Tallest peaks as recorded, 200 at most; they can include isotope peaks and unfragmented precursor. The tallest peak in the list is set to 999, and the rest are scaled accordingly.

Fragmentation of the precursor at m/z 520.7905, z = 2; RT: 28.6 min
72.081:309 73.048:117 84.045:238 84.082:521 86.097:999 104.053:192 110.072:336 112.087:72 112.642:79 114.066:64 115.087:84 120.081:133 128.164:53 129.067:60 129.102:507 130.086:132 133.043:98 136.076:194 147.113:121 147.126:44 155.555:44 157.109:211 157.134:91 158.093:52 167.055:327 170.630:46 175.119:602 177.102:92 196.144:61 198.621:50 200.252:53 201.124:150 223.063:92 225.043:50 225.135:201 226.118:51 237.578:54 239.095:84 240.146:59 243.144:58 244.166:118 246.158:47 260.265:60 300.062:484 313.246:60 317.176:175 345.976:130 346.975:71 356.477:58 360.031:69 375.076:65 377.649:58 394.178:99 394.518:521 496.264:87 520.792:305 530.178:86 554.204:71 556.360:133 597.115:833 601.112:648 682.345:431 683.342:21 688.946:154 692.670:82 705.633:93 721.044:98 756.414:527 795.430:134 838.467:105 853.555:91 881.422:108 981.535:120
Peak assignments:
- y1 +R, 175.119
- y2 +A, 246.158
- y6, 756.414
- b4, 496.264
- b5 +W, 682.345
- b6 +I, 795.430
- y1-H2O, 157.109
- y1-NH3, 158.093
- prec++, 520.792
- immonium Q-NH3, 84.045
- immonium L/I, 86.097
- immonium R-NH3, 112.087
- b5 iso1, 683.342
Proposed peptide: RQPNWIAR [99%]
Molecular formula: C46H73N17O11
Error: -1.1 ppm
Cleavages seen: 5 of 7
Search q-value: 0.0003
Residues the ladder does not order: R1-Q2, P3-N4

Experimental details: Source organism: Schistosoma mansoni. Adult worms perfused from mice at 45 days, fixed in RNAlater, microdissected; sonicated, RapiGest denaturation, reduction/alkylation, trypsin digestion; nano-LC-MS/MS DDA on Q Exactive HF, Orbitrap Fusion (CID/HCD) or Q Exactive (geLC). Recorded for this sample: material: esophageal fragment; time: adult, 45 days after mouse infection. Cleaved with trypsin.